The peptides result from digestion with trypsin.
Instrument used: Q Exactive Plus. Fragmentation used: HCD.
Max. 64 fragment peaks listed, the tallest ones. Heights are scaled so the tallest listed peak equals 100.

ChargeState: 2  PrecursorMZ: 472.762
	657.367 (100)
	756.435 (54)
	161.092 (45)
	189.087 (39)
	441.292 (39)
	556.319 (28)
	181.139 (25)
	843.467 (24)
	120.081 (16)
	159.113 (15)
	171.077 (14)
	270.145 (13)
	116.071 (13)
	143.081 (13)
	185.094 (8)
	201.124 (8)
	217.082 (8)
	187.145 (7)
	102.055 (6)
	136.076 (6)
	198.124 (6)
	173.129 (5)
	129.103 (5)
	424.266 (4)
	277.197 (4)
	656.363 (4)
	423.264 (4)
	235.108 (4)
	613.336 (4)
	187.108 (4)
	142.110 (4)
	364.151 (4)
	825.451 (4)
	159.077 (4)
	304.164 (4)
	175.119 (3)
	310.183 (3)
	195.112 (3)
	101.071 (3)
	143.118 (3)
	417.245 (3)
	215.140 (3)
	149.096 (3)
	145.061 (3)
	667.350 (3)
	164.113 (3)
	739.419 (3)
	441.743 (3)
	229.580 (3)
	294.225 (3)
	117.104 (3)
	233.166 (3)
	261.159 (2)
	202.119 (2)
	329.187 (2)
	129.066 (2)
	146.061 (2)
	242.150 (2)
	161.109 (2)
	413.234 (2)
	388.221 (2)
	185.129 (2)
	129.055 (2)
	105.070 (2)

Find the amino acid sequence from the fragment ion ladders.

The precursor ion at m/z 472.762 carries charge 2+, so its neutral mass is 943.509 Da.

y series read C-terminus first; origin at water plus a proton (19.018):
y1 181.139: +162.121 = R(+6.02)
y2 294.225: +113.086 = L/I
y3 441.292: +147.067 = F
y4 556.319: +115.027 = D
y5 657.367: +101.048 = T
y6 756.435: +99.068 = V
y7 843.467: +87.032 = S
Delta (MH+ - last y): 101.05 = T

The sequence assigned to this spectrum is TSVTDFLR[+6.0201], and its computed mass is 943.507 Da. These steps cannot tell L from I.

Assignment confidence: 99%
Ion assignments: 657.37 y5, 756.44 y6, 161.09 a2, 189.09 b2, 441.29 y3, 556.32 y4, 181.14 y1, 843.47 y7, 120.08 F immonium, 159.11 int. SV-CO, 171.08 b2-H2O, 270.15 b3-H2O, 201.12 int. VT, 217.08 int. TD, 173.13 int. VT-CO, 424.27 y3-NH3, 277.20 y2-NH3, 187.11 int. SV, 364.15 int. TDF, 825.45 y7-H2O, 164.11 y1-NH3, 294.23 y2, 233.17 int. FL-CO, 261.16 int. FL, 329.19 y5^2, 413.23 y7-H2O^2